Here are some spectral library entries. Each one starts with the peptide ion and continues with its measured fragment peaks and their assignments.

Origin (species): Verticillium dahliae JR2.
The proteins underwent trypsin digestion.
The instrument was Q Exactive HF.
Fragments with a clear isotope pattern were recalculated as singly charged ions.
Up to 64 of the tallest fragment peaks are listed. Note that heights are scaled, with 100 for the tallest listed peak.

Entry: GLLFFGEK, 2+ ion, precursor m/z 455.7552
83.98 ... 1 | 84.08 ... 2 [imm(K-NH3)] | 86.10 ... 82 [imm(L/I)] | 120.08 ... 12 [imm(F)] | 129.10 ... 6 [y1-H2O] | 130.09 ... 2 [y1-NH3]
132.77 ... 1 | 143.12 ... 100 [a2] | 147.11 ... 9 [y1] | 149.24 ... 1 | 171.11 ... 25 [b2] | 182.67 ... 1
187.07 ... 1 | 205.10 ... 4 [internal FG] | 233.17 ... 14 [internal LF-CO] | 239.18 ... 4 | 258.14 ... 4 [y2-H2O] | 261.16 ... 5 [internal LF]
267.15 ... 5 [internal FF-CO] | 276.16 ... 5 [y2] | 284.20 ... 7 [b3] | 295.15 ... 5 [internal FF] | 333.18 ... 27 [y3] | 334.14 ... 4 [internal FGE]
352.16 ... 2 [internal FFG] | 480.25 ... 43 [y4] | 537.75 ... 1 | 566.30 ... 1 | 627.31 ... 45 [y5] | 740.40 ... 33 [y6]
Reliability: firm

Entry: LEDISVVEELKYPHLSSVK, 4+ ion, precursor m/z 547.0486
159.09 ... 4 | 159.11 ... 15 | 173.13 ... 5 | 183.11 ... 5 | 185.09 ... 6 | 185.16 ... 3
187.11 ... 9 | 187.14 ... 100 | 197.13 ... 12 | 201.12 ... 55 | 202.12 ... 5 | 212.10 ... 5
215.14 ... 68 [a2] | 225.12 ... 8 [b2-H2O] | 229.12 ... 16 | 230.11 ... 8 | 230.15 ... 5 | 242.15 ... 8
243.13 ... 32 [b2] | 245.08 ... 8 | 258.11 ... 7 | 259.09 ... 5 | 298.14 ... 10 [internal DIS-H2O] | 308.16 ... 6
316.15 ... 7 [internal DIS] | 325.19 ... 5 | 326.17 ... 12 | 343.20 ... 6 | 344.18 ... 7 | 353.18 ... 3
354.17 ... 5 | 358.16 ... 20 [b3] | 371.19 ... 15 | 397.21 ... 5 | 420.24 ... 10 [y4] | 426.23 ... 5
427.18 ... 6 | 444.24 ... 3 | 454.22 ... 9 | 455.22 ... 9 | 472.24 ... 6 | 500.24 ... 3
526.25 ... 8 | 533.32 ... 6 | 568.30 ... 5 | 585.33 ... 14 | 600.33 ... 3 | 604.31 ... 5
613.32 ... 8 | 668.35 ... 6 | 670.38 ... 7 [y6] | 686.37 ... 7 | 696.36 ... 14 | 713.42 ... 8
762.40 ... 5 | 767.44 ... 42 [y7] | 842.46 ... 6 | 930.50 ... 32 [y8] | 955.54 ... 5 | 1058.59 ... 9 [y9]
1171.68 ... 3 [y10] | 1429.76 ... 10 [y12] | 1528.83 ... 17 [y13] | 1714.94 ... 17 [y15]
Reliability: firm

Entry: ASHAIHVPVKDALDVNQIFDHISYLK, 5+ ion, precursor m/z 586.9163
201.12 ... 4 [internal IS] | 213.16 ... 7 | 226.08 ... 5 | 243.11 ... 11 [internal NQ] | 249.16 ... 36 [internal YL-CO] | 260.20 ... 9 [y2]
277.15 ... 17 [internal YL] | 296.14 ... 8 [b3] | 322.19 ... 6 [internal HAI] | 367.17 ... 16 [b4] | 372.22 ... 8 | 400.16 ... 4 [internal FDH]
414.27 ... 22 | 423.26 ... 5 [y3] | 429.71 ... 5 | 440.25 ... 5 [internal PVKD] | 459.24 ... 4 | 480.26 ... 20 [b5]
510.29 ... 26 [y4] | 527.36 ... 8 | 543.28 ... 5 | 558.31 ... 5 | 564.75 ... 6 | 568.31 ... 9 [y9++]
589.32 ... 32 [a6] | 596.37 ... 10 | 617.32 ... 100 [b6] | 623.38 ... 18 [y5] | 623.83 ... 9 [y10-NH3++] | 632.35 ... 5
640.44 ... 7 | 670.37 ... 6 [b13++] | 671.84 ... 4 | 681.35 ... 5 | 688.39 ... 18 [a7] | 716.38 ... 46 [b7]
739.40 ... 5 | 740.39 ... 6 | 760.43 ... 23 [y6] | 761.43 ... 5 | 769.48 ... 14 | 838.47 ... 10
847.47 ... 5 | 875.47 ... 11 [y7] | 876.44 ... 12 | 898.53 ... 41 | 912.49 ... 6 | 960.55 ... 10
962.46 ... 6 | 1004.52 ... 6 [y8-H2O] | 1010.03 ... 4 [y17++] | 1011.60 ... 5 | 1014.54 ... 11 | 1022.53 ... 65 [y8]
1135.62 ... 15 [y9] | 1155.63 ... 8 [b11] | 1226.66 ... 14 [b12] | 1343.67 ... 8 | 1377.71 ... 20 [y11] | 1453.77 ... 8
1454.77 ... 24 [b14] | 1553.82 ... 6 | 1591.81 ... 7 [y13] | 2215.17 ... 30 [y19]
Reliability: firm

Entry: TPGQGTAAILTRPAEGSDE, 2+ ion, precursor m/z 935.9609
171.11 ... 16 [a2] | 172.11 ... 3 | 186.09 ... 4 [internal GQ] | 199.11 ... 12 [b2] | 238.12 ... 7 [b3-H2O] | 256.13 ... 7 [b3]
263.09 ... 3 [y2] | 273.16 ... 13 | 283.14 ... 20 [internal PGQ] | 340.16 ... 6 [internal PGQG] | 356.19 ... 7 [a4] | 366.18 ... 4 [b4-H2O]
367.16 ... 3 [b4-NH3] | 384.19 ... 24 [b4] | 406.17 ... 4 | 423.20 ... 11 [b5-H2O] | 424.19 ... 3 | 441.21 ... 8 [b5]
480.22 ... 3 | 494.24 ... 4 | 506.24 ... 3 | 512.25 ... 3 [internal PGQGTA] | 524.25 ... 8 [b6-H2O] | 542.26 ... 4 [b6]
557.22 ... 3 [internal PAEGSD] | 565.27 ... 4 | 578.26 ... 3 | 583.28 ... 4 | 595.29 ... 7 [b7-H2O] | 613.29 ... 6 [b7]
666.32 ... 11 [b8-H2O] | 668.38 ... 4 [b14++] | 684.33 ... 8 [b8] | 696.37 ... 4 | 704.27 ... 23 [y7] | 779.41 ... 5 [b9-H2O]
797.42 ... 10 [b9] | 860.37 ... 16 [y8] | 910.50 ... 4 [b10] | 928.45 ... 3 | 961.42 ... 32 [y9] | 969.55 ... 3
1074.51 ... 64 [y10] | 1167.65 ... 12 [b12] | 1187.59 ... 45 [y11] | 1258.63 ... 51 [y12] | 1329.66 ... 42 [y13] | 1340.68 ... 3
1430.71 ... 20 [y14] | 1464.78 ... 6 [b15] | 1469.72 ... 5 [y15-H2O] | 1487.73 ... 59 [y15] | 1597.79 ... 3 [y16-H2O] | 1615.79 ... 3 [y16]
1622.81 ... 4 | 1672.81 ... 28 [y17] | 1706.85 ... 3 | 1723.86 ... 12 [b18] | 1751.85 ... 15 [y18-H2O] | 1769.87 ... 42 [y18]
1791.86 ... 4 | 1834.90 ... 6 | 1852.90 ... 35 | 1870.91 ... 100 [p]
Reliability: firm